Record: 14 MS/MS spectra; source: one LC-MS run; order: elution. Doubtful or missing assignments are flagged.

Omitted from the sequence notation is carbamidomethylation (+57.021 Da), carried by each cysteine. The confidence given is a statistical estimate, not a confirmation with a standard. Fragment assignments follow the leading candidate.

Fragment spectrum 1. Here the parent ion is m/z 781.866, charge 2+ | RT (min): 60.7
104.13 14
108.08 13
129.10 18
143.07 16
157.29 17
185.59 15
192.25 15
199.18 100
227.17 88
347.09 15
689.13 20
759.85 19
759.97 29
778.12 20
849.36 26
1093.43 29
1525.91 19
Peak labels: 849.36 (y7), 1093.43 (y9), 227.17 (b2), 129.10 (y1-H2O), 199.18 (a2)
Leading candidate: LIIEEDTDNENEK with an M+1 precursor
P(correct): 0.90
Other possibilities: n/a
Elemental formula: C64H104N16O29
Share of listed intensity explained: 55%

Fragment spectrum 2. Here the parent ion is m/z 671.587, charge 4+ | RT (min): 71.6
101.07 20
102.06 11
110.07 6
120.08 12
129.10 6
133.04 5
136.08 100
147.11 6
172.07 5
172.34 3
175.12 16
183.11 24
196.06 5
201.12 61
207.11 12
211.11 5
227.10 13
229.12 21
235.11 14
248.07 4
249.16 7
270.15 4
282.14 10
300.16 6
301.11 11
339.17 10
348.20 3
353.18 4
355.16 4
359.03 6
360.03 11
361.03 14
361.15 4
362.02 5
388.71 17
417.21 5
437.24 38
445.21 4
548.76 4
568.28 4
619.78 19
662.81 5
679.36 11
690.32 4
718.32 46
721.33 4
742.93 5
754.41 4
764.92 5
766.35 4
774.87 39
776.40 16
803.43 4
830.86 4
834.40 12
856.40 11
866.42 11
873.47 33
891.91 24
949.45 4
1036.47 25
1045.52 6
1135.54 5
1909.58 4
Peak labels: 175.12 (y1), 679.36 (y6), 388.71 (y7++), 873.47 (y8), 437.24 (y8++), 229.12 (b2), 803.43 (b7), 211.11 (b2-H2O), 339.17 (b3-H2O), 1045.52 (b9-NH3), 102.06 (a1), 201.12 (a2), 227.10 (PE internal), 348.20 (PLH internal), 355.16 (PEQ internal), 101.07 (Q immonium), 110.07 (H immonium), 133.04 (C(cam) immonium), 136.08 (Y immonium)
Leading candidate: EVQPLHVVCPEQYTQPPPAQAHR with an M+2 precursor
P(correct): 0.90
Other possibilities: n/a
Elemental formula: C118H181N35O35S
Share of listed intensity explained: 47%

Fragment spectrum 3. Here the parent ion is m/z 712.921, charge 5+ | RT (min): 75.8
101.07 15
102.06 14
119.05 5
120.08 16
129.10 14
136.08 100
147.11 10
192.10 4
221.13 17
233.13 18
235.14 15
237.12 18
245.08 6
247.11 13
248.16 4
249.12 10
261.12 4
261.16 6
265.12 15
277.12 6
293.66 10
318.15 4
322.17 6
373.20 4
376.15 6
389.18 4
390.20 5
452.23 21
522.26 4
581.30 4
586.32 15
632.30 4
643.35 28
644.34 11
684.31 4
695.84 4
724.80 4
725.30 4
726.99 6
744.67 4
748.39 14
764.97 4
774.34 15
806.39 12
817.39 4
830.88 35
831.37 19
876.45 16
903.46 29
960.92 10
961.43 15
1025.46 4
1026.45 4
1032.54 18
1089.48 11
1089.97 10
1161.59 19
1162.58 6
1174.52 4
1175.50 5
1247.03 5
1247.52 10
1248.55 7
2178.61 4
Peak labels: 147.11 (y1), 261.16 (y2), 390.20 (y3), 586.32 (y5), 293.66 (y5++), 643.35 (y6), 322.17 (y6++), 806.39 (y7), 903.46 (y8), 452.23 (y8++), 724.80 (b11++), 774.34 (b12++), 830.88 (b13++), 960.92 (b15++), 1089.48 (b17++), 1247.03 (b20++), 129.10 (y1-H2O), 235.14 (a2), 233.13 (PY-CO internal), 245.08 (ED internal), 261.12 (PY internal), 376.15 (DYP internal), 389.18 (PYQ internal), 101.07 (Q immonium), 102.06 (E immonium), 136.08 (Y immonium), 725.30 (b11++ isotope), 961.43 (b15++ isotope)
Leading candidate: VYCESDKEYHHVLPYQEAEDYPYGPVENK with an M+2 precursor
P(correct): 0.85
Other possibilities: n/a
Elemental formula: C160H224N38O53S
Share of listed intensity explained: 59%

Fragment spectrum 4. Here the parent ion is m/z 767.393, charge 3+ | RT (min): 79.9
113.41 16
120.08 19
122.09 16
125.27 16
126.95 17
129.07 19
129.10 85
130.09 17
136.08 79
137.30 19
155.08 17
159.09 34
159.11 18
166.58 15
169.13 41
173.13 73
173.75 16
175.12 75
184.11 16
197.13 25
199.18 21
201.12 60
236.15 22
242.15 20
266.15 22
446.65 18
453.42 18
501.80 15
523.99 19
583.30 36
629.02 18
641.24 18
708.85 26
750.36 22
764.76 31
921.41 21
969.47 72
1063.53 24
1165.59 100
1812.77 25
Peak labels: 175.12 (y1), 969.47 (y11), 1165.59 (y13), 583.30 (y13++), 201.12 (b2), 921.41 (b10), 173.13 (a2)
Leading candidate: SLPTSSSSSSLVPVSGSGPGPSPAR with an M+2 precursor
P(correct): 0.60
Other possibilities: n/a

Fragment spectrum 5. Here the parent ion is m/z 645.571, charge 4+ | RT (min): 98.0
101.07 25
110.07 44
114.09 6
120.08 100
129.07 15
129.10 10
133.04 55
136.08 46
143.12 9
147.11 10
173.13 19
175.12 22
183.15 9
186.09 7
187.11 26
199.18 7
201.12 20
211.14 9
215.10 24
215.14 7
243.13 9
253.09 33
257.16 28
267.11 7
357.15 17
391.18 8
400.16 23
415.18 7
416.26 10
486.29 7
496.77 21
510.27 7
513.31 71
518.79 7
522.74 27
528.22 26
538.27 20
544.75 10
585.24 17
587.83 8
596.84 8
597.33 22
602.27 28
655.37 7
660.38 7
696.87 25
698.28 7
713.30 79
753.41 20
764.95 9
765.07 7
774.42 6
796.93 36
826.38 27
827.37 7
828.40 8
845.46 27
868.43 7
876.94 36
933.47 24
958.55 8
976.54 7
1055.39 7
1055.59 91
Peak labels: 175.12 (y1), 416.26 (y3), 513.31 (y4), 257.16 (y4++), 660.38 (y5), 774.42 (y6), 845.46 (y7), 958.55 (y8), 1055.59 (y9), 596.84 (y10++), 696.87 (y12++), 753.41 (y13++), 796.93 (y14++), 876.94 (y15++), 253.09 (b2), 400.16 (b3), 528.22 (b4), 585.24 (b5), 713.30 (b6), 357.15 (b6++), 826.38 (b7), 868.43 (y15-NH3++), 173.13 (SL-CO internal), 183.15 (PI-CO internal), 186.09 (QG internal), 201.12 (SL internal), 211.14 (PI internal), 267.11 (EH internal), 101.07 (Q immonium), 110.07 (H immonium), 120.08 (F immonium), 133.04 (C(cam) immonium)
Leading candidate: DHFQGQLCSLAEHPIANFPLQR with an M+1 precursor
P(correct): 0.99
Other possibilities: n/a
Elemental formula: C114H172N34O33S
Share of listed intensity explained: 69%

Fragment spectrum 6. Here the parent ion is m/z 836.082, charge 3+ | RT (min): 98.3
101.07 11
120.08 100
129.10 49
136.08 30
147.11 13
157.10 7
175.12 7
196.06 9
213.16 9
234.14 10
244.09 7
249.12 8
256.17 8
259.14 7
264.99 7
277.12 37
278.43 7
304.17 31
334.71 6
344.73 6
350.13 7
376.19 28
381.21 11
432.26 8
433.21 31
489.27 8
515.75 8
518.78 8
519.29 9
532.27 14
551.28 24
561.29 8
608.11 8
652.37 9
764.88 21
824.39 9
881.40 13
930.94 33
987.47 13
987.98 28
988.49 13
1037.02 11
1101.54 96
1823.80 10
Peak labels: 147.11 (y1), 432.26 (y3), 561.29 (y4), 1101.54 (y9), 551.28 (y9++), 881.40 (y15++), 930.94 (y16++), 987.47 (y17++), 1037.02 (y18++), 157.10 (b2), 304.17 (b3), 433.21 (b4), 532.27 (b5), 129.10 (a2), 213.16 (VI internal), 249.12 (FE-CO internal), 277.12 (FE internal), 376.19 (VFE internal), 489.27 (FEVI internal), 101.07 (Q immonium), 120.08 (F immonium), 987.98 (y17++ isotope)
Leading candidate: GVFEVIVDQSACVPQESVEERK with an M+1 precursor
P(correct): 0.90
Other possibilities: n/a
Elemental formula: C107H173N29O38S
Share of listed intensity explained: 73%

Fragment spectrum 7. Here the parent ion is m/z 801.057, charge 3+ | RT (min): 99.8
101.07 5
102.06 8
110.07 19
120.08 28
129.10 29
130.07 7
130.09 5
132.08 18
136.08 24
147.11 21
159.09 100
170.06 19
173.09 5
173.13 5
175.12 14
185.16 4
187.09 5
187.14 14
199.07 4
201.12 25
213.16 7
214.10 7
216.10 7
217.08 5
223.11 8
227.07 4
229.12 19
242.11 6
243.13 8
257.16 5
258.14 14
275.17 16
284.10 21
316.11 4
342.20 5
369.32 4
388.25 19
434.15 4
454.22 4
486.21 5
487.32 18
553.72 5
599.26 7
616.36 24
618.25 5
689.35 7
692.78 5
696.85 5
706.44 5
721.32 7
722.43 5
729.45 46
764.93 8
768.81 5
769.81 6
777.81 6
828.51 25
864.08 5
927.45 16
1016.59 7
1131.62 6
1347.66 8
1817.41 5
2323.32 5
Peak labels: 147.11 (y1), 275.17 (y2), 388.25 (y3), 487.32 (y4), 616.36 (y5), 729.45 (y6), 828.51 (y7), 1016.59 (y9), 1131.62 (y10), 692.78 (b11++), 129.10 (y1-H2O), 130.09 (y1-NH3), 257.16 (y2-H2O), 258.14 (y2-NH3), 284.10 (b2-NH3), 777.81 (b13-H2O++), 173.13 (LS-CO internal), 185.16 (VL-CO internal), 199.07 (SE-H2O internal), 201.12 (LS internal), 213.16 (VL internal), 217.08 (SE internal), 229.12 (EV internal), 243.13 (LE internal), 342.20 (VLE internal), 101.07 (Q immonium), 102.06 (E immonium), 110.07 (H immonium), 159.09 (W immonium)
Leading candidate: WNENVHCLSEDSTVLEVLQK with an M+1 precursor
P(correct): 0.90
Other possibilities: n/a
Elemental formula: C103H162N28O36S
Share of listed intensity explained: 62%

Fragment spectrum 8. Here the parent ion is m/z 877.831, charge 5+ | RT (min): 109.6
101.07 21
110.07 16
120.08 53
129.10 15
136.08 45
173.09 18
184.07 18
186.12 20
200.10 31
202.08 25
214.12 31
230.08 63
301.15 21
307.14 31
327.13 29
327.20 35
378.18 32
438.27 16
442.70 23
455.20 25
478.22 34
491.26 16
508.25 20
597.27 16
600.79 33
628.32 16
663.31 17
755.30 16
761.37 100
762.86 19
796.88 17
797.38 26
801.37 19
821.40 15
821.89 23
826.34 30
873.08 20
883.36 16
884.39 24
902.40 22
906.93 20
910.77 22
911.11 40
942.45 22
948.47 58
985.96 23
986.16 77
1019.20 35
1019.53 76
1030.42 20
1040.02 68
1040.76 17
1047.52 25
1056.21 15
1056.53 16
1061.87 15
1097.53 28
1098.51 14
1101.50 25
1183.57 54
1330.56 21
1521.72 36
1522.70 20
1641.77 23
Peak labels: 307.14 (y2), 378.18 (y3), 491.26 (y4), 628.32 (y5), 663.31 (y11++), 1521.72 (y13), 761.37 (y13++), 796.88 (y14++), 906.93 (y16++), 942.45 (y17++), 985.96 (y18++), 1183.57 (y22++), 873.08 (y24+++), 910.77 (y25+++), 948.47 (y26+++), 986.16 (y27+++), 1019.20 (y28+++), 1061.87 (y29+++), 230.08 (b2), 327.13 (b3), 755.30 (b7), 826.34 (b8), 883.36 (b9), 1030.42 (b10), 1330.56 (b13), 129.10 (y1-H2O), 1097.53 (y20-H2O++), 202.08 (a2), 173.09 (TA internal), 200.10 (AQ internal), 301.15 (TAQ internal), 455.20 (PPME internal), 597.27 (PPMEAA internal), 101.07 (Q immonium), 110.07 (H immonium), 120.08 (F immonium), 136.08 (Y immonium), 797.38 (y14++ isotope), 1019.53 (y28+++ isotope)
Leading candidate: NDPPMEAAGFTAQVIILNHPGQISAGYAPVLDCHTAHIACK
P(correct): 0.90
Other possibilities: n/a
Elemental formula: C192H298N54O58S3
Share of listed intensity explained: 67%

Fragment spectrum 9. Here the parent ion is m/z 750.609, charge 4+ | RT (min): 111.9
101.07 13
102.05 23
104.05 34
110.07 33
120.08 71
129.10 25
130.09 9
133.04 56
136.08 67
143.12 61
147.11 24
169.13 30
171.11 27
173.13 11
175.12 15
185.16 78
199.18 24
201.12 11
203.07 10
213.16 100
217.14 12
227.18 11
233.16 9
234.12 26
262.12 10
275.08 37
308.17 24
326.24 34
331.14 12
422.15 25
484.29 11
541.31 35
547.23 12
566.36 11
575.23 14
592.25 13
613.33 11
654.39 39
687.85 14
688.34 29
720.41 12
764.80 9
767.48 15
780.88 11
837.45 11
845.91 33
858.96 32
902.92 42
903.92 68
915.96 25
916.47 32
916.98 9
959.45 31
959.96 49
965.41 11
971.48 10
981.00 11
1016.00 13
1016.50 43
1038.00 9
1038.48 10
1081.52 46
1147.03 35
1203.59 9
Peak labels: 147.11 (y1), 484.29 (y4), 541.31 (y5), 654.39 (y6), 767.48 (y7), 915.96 (y16++), 1038.00 (y18++), 1081.52 (y19++), 1147.03 (y20++), 1203.59 (y21++), 171.11 (b2), 331.14 (b3), 592.25 (b5), 129.10 (y1-H2O), 130.09 (y1-NH3), 971.48 (y17-H2O++), 575.23 (b5-NH3), 143.12 (a2), 308.17 (IGH internal), 326.24 (VLI internal), 422.15 (CNF internal), 101.07 (Q immonium), 102.05 (E immonium), 104.05 (M immonium), 110.07 (H immonium), 120.08 (F immonium), 133.04 (C(cam) immonium), 136.08 (Y immonium), 916.47 (y16++ isotope)
Leading candidate: GLCNFLMSDEDYDDRTAQVLIGHISK with an M+2 precursor
P(correct): 0.90
Other possibilities: n/a
Elemental formula: C128H201N35O44S2
Share of listed intensity explained: 49%

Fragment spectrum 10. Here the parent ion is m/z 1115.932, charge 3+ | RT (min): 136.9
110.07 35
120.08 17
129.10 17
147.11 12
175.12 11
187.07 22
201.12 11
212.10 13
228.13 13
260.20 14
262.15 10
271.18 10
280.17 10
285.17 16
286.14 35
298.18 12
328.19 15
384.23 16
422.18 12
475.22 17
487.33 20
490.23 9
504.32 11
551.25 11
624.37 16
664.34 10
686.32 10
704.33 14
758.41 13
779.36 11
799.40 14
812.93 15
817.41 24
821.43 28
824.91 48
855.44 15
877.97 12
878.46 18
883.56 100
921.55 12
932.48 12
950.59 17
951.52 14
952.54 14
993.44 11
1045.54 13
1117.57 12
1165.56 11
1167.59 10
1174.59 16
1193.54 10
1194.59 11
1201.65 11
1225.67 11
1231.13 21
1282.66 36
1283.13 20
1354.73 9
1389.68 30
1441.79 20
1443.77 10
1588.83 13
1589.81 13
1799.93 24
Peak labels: 147.11 (y1), 260.20 (y2), 487.33 (y4), 883.56 (y8), 1441.79 (y13), 285.17 (b2), 384.23 (b3), 821.43 (b15++), 877.97 (b16++), 951.52 (b17++), 129.10 (y1-H2O), 1799.93 (y16-NH3), 812.93 (b15-NH3++), 1165.56 (b21-NH3++), 280.17 (VPT-H2O internal), 298.18 (VPT internal), 328.19 (VDL internal), 624.37 (PSLVNI internal), 120.08 (F immonium)
Leading candidate: QRVPTKLESLMGSVDLFSEDNIPSLVNILK with an M+3 precursor
P(correct): 0.50
Other possibilities: QRVPTKLESLMGSVDLFSEDN(deam)IPSLVNILK with an M+2 precursor - 0.40

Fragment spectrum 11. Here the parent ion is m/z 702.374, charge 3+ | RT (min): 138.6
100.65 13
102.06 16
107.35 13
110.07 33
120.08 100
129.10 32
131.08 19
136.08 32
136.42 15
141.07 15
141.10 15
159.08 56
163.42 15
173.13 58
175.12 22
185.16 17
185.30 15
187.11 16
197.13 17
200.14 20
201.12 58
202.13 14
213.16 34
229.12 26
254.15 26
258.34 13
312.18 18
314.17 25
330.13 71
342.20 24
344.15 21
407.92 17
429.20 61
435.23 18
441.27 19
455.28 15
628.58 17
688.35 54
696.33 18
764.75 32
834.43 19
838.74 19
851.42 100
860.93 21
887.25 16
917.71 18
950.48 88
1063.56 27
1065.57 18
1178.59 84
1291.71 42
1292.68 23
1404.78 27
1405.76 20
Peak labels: 175.12 (y1), 312.18 (y2), 688.35 (y5), 851.42 (y6), 950.48 (y7), 1063.56 (y8), 1178.59 (y9), 1404.78 (y11), 159.08 (b2), 141.07 (b2-H2O), 254.15 (b3-H2O), 131.08 (a2), 173.13 (SL-CO internal), 185.16 (VL-CO internal), 201.12 (SL internal), 213.16 (VL internal), 229.12 (LD internal), 314.17 (DVV internal), 330.13 (DDV internal), 342.20 (LLD internal), 344.15 (LDD internal), 429.20 (DDVV internal), 441.27 (VLLD internal), 110.07 (H immonium), 120.08 (F immonium), 136.08 (Y immonium)
Leading candidate: ASLDDVVLLDIVYTQFHR with an M+1 precursor
P(correct): 0.99
Other possibilities: n/a
Elemental formula: C96H150N24O29
Share of listed intensity explained: 68%

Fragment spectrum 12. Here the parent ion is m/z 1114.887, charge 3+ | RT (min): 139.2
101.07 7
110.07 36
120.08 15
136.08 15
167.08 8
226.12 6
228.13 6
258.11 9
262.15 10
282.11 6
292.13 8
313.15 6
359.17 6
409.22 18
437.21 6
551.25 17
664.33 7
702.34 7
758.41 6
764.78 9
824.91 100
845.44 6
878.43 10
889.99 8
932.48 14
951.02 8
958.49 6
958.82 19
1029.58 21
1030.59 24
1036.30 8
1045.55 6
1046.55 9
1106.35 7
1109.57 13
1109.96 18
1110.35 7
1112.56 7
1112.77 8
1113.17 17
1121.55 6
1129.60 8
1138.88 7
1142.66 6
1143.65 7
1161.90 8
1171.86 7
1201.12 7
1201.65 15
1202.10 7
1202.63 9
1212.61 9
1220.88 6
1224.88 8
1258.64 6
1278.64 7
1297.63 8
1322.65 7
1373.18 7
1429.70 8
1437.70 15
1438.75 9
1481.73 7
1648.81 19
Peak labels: -
Leading candidate: none found

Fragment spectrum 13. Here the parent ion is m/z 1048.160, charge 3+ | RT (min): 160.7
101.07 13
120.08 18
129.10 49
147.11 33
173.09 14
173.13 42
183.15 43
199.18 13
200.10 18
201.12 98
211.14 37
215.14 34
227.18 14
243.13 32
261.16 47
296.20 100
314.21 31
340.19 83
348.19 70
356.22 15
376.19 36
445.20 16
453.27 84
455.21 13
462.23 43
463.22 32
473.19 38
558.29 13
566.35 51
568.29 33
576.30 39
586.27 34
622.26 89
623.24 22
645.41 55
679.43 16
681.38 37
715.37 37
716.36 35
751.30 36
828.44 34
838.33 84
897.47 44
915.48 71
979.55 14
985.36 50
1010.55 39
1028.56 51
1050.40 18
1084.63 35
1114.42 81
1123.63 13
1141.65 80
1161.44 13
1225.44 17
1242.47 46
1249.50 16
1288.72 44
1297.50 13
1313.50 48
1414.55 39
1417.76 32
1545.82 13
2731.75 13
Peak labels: 147.11 (y1), 261.16 (y2), 348.19 (y3), 462.23 (y4), 622.26 (y5), 751.30 (y6), 838.33 (y7), 985.36 (y8), 1114.42 (y9), 1242.47 (y10), 1313.50 (y11), 1414.55 (y12), 201.12 (b2), 314.21 (b3), 576.30 (b5), 915.48 (b8), 1028.56 (b9), 1141.65 (b10), 129.10 (y1-H2O), 445.20 (y4-NH3), 1225.44 (y10-NH3), 296.20 (b3-H2O), 558.29 (b5-H2O), 897.47 (b8-H2O), 1010.55 (b9-H2O), 1123.63 (b10-H2O), 173.13 (a2), 173.09 (TA internal), 183.15 (PL-CO internal), 199.18 (II-CO internal), 200.10 (AQ internal), 211.14 (PL internal), 215.14 (LT internal), 227.18 (II internal), 243.13 (LE internal), 340.19 (PLE internal), 356.22 (LEI internal), 376.19 (IFD internal), 453.27 (PLEI internal), 455.21 (DPLE internal), 473.19 (LEDD internal), 566.35 (PLEII internal), 101.07 (Q immonium), 120.08 (F immonium)
Leading candidate: ISIFDPLEIILEDDLTAQEM(ox)SECNSNK with an M+2 precursor
P(correct): 0.99
Other possibilities: n/a
Elemental formula: C133H214N32O51S2
Share of listed intensity explained: 78%

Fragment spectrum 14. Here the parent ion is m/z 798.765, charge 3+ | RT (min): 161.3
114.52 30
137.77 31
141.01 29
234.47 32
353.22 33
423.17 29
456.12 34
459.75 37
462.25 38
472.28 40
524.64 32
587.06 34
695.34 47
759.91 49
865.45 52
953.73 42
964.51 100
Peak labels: 695.34 (y6), 865.45 (y8), 964.51 (y9)
Leading candidate: NALTGILTQFEQIVAVFNASTR with an M+1 precursor
P(correct): 0.60
Other possibilities: n/a

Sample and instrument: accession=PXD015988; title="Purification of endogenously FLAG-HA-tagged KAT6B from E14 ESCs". The sample comes from Mus musculus. Conditions of this sample: strain: E14 embryonic stem cells; material: nuclear extract; genotype: endogenous N-terminal FLAG-HA-tagged Kat6b; treatment: FLAG affinity purification, bait KAT6B; extract: anti-FLAG pull-down eluate, in-gel trypsin digest. Protein digestion was performed with trypsin. Instrument = Orbitrap Fusion Lumos; fragmentation = HCD.